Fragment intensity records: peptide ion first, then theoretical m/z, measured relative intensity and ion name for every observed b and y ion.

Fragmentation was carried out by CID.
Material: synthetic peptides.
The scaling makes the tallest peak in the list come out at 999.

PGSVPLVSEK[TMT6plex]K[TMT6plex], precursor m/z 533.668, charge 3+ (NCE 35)
242.114 30 b3+
341.182 50 b4+
475.308 50 y4++
524.842 20 y5++
581.384 20 y6++
629.910 999 y7++
679.445 10 y8++
722.961 50 y9++
751.471 40 y10++

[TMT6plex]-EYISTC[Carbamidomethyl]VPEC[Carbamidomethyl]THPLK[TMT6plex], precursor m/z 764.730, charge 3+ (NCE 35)
293.710 10 y3++
359.213 50 b1+
362.239 10 y4++
376.276 240 y1+
412.763 10 y5++
489.360 70 y2+
522.276 70 b2+
557.300 20 y7++
586.413 999 y3+
605.826 370 y8++
635.360 170 b3+
655.360 70 y9++
722.392 110 b4+
723.471 100 y4+
735.376 60 y10++
785.900 30 y11++
823.440 60 b5+
824.519 70 y5+
829.416 210 y12++
853.889 210 b12++
885.958 30 y13++
902.416 30 b13++
958.958 90 b14++
967.489 70 y14++
983.471 130 b6+
984.550 110 y6+
1082.539 390 b7+
1113.592 20 y7+
1210.645 170 y8+
1308.634 50 b9+
1309.714 30 y9+
1468.665 10 b10+
1469.744 20 y10+
1569.713 60 b11+
1570.792 30 y11+

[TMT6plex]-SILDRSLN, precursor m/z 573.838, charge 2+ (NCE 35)
246.145 11 y2+
317.202 130 b1+
407.753 402 b5++
430.286 152 b2+
451.269 423 b6++
489.278 532 y4+
507.811 815 b7++
543.370 217 b3+
604.305 43 y5+
658.397 999 b4+
717.389 87 y6+
814.498 22 b5+
830.473 98 y7+
901.530 33 b6+
1014.615 22 b7+

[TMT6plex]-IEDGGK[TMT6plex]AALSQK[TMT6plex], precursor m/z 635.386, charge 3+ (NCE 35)
343.254 50 b1+
376.276 60 y1+
472.297 80 b2+
504.334 40 y2+
529.816 70 b6++
565.335 100 b7++
587.324 500 b3+
591.366 130 y3+
600.853 100 b8++
602.395 30 y7++
644.345 10 b4+
657.395 130 b9++
659.416 999 y9++
701.367 60 b5+
704.450 80 y4+
716.930 170 y10++
764.940 40 b11++
775.488 70 y5+
781.451 200 y11++
846.525 50 y6+

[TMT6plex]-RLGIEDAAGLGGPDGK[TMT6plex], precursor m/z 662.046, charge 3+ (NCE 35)
323.192 305 y4++
351.703 55 y5++
376.276 166 y1+
386.271 28 b1+
399.755 83 b5++
433.297 694 y2+
436.756 28 y7++
457.269 999 b6++
465.266 28 y8++
492.787 83 b7++
499.355 55 b2+
500.785 55 y9++
528.306 250 b8++
548.324 278 y3+
556.377 28 b3+
556.817 305 b9++
593.817 83 y11++
613.359 611 b10++
641.869 638 b11++
645.377 611 y4+
669.461 28 b4+
670.380 305 b12++
702.398 166 y5+
718.907 222 b13++
743.391 55 y14++
759.420 444 y6+
776.420 583 b14++
798.503 55 b5+
799.933 55 y15++
804.931 83 b15++
872.504 28 y7+
913.530 361 b6+
929.525 55 y8+
984.568 28 b7+
1055.605 83 b8+
1071.600 194 y10+
1112.626 111 b9+
1225.710 55 b10+
1282.732 83 b11+
1339.753 83 b12+

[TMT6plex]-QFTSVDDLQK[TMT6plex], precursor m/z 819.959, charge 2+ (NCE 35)
358.229 270 b1+
376.276 230 y1+
504.334 120 y2+
505.297 200 b2+
606.345 170 b3+
617.418 959 y3+
693.377 150 b4+
732.445 659 y4+
792.445 130 b5+
847.472 240 y5+
907.472 649 b6+
946.541 120 y6+
1022.499 999 b7+
1033.573 260 y7+
1134.620 330 y8+
1135.583 180 b8+
1263.642 210 b9+
1281.689 440 y9+